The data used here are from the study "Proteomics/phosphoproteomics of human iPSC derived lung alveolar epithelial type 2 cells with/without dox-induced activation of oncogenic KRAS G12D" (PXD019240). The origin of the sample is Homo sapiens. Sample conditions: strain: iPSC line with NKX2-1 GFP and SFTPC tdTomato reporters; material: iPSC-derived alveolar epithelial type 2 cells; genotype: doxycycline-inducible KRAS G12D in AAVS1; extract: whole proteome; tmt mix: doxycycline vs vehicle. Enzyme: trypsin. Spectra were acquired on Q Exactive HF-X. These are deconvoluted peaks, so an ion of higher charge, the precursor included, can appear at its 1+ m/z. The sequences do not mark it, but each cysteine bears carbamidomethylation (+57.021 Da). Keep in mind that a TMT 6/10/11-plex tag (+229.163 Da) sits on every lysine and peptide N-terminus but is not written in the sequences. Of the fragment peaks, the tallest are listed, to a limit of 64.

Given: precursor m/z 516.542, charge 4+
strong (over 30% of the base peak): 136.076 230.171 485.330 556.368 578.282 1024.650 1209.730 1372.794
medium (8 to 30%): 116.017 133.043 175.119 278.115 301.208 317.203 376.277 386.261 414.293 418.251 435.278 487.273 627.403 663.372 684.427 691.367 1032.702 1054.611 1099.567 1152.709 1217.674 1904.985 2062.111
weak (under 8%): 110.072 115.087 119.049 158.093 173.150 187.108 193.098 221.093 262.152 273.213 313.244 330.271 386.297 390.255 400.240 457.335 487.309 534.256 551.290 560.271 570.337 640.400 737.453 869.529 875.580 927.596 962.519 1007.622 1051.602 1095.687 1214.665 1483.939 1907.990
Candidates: {"STCIYGGAPKGPQIR": "99%"}
Mods: only the fixed ones | Molecular formula: C85[13C]8H153N23[15N]2O25S | Theoretical neutral mass: 2062.1399 Da | Explained intensity: 59% | Bonds covered: 11 of 14 | Neutral mass: 2062.139 Da
Peak assignments:
* 175.119 = y1
* 570.337 = y5
* 927.596 = y6
* 1024.650 = y7
* 1095.687 = y8
* 1152.709 = y9
* 1209.730 = y10
* 1372.794 = y11
* 317.203 = b1
* 418.251 = b2
* 578.282 = b3
* 691.367 = b4
* 158.093 = y1-NH3
* 1007.622 = y7-NH3
* 400.240 = b2-H2O
* 560.271 = b3-H2O
* 390.255 = a2
* 663.372 = a4
* 193.098 = internal-YG-CO
* 221.093 = internal-YG
* 278.115 = internal-YGG
* 640.400 = internal-KGPQ
* 737.453 = internal-PKGPQ
* 133.043 = immonium C(cam)
* 136.076 = immonium Y
* 230.171 = tag ion